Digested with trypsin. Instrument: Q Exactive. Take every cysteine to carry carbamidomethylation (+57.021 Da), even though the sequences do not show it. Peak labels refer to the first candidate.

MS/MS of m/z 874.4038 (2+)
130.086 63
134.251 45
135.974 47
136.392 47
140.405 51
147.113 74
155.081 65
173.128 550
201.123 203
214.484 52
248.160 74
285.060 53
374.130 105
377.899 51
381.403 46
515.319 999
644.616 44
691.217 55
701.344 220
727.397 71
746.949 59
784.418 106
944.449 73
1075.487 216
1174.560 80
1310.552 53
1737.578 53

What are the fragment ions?
130.09 y1-NH3; 147.11 y1; 155.08 int. GP; 173.13 a2; 201.12 b2; 248.16 y2; 374.13 int. SNGD; 515.32 y5; 727.40 y7; 784.42 y8; 944.45 y9; 1075.49 y10; 1174.56 y11

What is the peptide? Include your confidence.
1. SISNGDVMCGPDPGLTK	99%